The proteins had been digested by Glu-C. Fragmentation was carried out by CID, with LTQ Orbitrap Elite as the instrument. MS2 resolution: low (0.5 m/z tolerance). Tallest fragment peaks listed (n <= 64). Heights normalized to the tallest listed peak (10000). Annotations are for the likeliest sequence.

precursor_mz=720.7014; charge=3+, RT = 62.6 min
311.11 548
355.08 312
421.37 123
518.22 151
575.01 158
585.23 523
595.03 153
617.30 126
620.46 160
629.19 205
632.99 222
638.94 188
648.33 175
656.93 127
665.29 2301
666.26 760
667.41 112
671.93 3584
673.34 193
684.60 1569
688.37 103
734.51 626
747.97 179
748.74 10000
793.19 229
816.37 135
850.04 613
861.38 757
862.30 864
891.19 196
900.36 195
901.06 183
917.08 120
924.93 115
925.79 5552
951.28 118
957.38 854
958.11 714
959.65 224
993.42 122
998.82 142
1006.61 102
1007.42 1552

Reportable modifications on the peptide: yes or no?
No.

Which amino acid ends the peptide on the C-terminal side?
Glutamate, written E.

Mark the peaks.
311.11: y2 +YE, 665.29: y5 +PEQ, 793.19: y6 +Q, 585.23: b10^2+, 684.60: b12^2+ +AQ, 748.74: b13^2+ +Q, 861.38: b15^2+ +PE, 925.79: b16^2+ +Q, 1007.42: b17^2+ +Y, 671.93: b17^3+, 666.26: y5 isotope

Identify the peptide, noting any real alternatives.
1) IARFAEQPVRAQQPEQYE, near certain

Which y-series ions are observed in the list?
y2, y5 and y6.

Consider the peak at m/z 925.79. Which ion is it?
Assignment for m/z 925.79: b16^2+, i.e. the first 16 residues (IARFAEQPVRAQQPEQ), charge 2+.

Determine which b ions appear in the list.
b10, b12, b13, b15, b16 and b17.